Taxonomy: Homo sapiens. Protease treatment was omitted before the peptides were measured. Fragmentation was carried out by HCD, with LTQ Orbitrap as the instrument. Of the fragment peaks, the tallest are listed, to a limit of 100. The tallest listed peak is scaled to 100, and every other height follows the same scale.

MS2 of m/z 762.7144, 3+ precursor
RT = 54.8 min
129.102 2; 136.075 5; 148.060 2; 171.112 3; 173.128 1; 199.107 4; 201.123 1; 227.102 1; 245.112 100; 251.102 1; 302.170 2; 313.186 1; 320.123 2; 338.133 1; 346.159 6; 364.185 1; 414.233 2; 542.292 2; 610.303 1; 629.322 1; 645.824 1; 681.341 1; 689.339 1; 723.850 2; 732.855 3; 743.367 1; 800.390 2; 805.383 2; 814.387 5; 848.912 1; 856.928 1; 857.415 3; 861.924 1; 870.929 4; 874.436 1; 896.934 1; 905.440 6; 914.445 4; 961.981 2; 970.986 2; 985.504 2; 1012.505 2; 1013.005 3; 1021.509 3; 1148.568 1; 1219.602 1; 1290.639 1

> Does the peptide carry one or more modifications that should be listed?
No reportable modification.

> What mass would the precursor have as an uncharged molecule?
Result 2285.121 Da; calc: (m/z − 1.00728) × 3.

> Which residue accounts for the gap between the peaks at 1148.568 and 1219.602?
The spacing of 71.034 matches alanine (A), whose residue mass is 71.037.

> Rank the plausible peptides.
  TPSKQSNNKYAASSYLSLTPE	firm

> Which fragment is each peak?
148.060: y_1
245.112: y_2
346.159: y_3
199.107: b_2
414.233: b_4
542.292: b_5
629.322: b_6
743.367: b_7
857.415: b_8
985.504: b_9
1148.568: b_10
1219.602: b_11
610.303: b_11^2+
1290.639: b_12
645.824: b_12^2+
689.339: b_13^2+
732.855: b_14^2+
814.387: b_15^2+
870.929: b_16^2+
914.445: b_17^2+
970.986: b_18^2+
1021.509: b_19^2+
227.102: y_2-H2O
723.850: b_14-H2O^2+
805.383: b_15-H2O^2+
861.924: b_16-H2O^2+
905.440: b_17-H2O^2+
961.981: b_18-H2O^2+
1012.505: b_19-H2O^2+
1013.005: b_19-NH3^2+
171.112: a_2
173.128: internal-LS-CO
201.123: internal-LS
251.102: internal-SY
302.170: internal-SLT
313.186: internal-PSK
320.123: internal-SSY-H2O
338.133: internal-SSY
364.185: internal-SYL
136.075: imm(Y)

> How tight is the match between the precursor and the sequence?
Calculation gives m/z 762.7131, hence an error of +1.7 ppm.